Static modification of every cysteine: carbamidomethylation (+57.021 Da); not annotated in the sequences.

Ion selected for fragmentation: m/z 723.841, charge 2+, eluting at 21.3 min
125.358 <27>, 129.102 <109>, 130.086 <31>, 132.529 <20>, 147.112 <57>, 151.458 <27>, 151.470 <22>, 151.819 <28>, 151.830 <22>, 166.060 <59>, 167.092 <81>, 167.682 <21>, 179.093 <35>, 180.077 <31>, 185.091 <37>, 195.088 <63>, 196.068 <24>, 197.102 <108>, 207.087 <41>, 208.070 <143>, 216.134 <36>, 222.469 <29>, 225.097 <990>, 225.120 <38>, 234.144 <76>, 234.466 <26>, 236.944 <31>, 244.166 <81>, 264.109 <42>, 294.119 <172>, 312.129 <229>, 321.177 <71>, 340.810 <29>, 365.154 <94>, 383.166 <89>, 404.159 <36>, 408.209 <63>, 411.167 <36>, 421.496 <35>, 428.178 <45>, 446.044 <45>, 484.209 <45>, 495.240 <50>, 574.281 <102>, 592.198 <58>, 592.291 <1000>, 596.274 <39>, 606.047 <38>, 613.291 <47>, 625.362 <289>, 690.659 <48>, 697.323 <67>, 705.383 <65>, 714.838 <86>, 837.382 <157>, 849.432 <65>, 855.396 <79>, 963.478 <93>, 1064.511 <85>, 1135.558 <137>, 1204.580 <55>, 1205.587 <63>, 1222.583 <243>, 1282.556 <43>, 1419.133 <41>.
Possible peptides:
#1 SHSATNGSIPSSSSK, probability 99%
PTMs: none
Chemical formula: C57H95N19O25
Theoretical neutral mass: 1445.6746 Da
Explained intensity: 73%
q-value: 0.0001
Measured neutral mass: 1445.667 Da
Annotated peaks:
- 147.11: y1
- 234.14: y2
- 321.18: y3
- 408.21: y4
- 495.24: y5
- 592.29: y6
- 705.38: y7
- 849.43: y9
- 963.48: y10
- 1064.51: y11
- 1135.56: y12
- 1222.58: y13
- 225.10: b2
- 312.13: b3
- 383.17: b4
- 484.21: b5
- 855.40: b9
- 129.10: y1-H2O
- 130.09: y1-NH3
- 216.13: y2-H2O
- 574.28: y6-H2O
- 1204.58: y13-H2O
- 207.09: b2-H2O
- 294.12: b3-H2O
- 365.15: b4-H2O
- 837.38: b9-H2O
- 1282.56: b14-H2O
- 197.10: a2
- 714.84: p-H2O++
- 185.09: internal PS
- 1205.59: y13-H2O isotope

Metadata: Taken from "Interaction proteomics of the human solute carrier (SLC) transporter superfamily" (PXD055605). The biological material was derived from Homo sapiens. The proteins were cleaved with trypsin. Instrument: Q Exactive, HCD.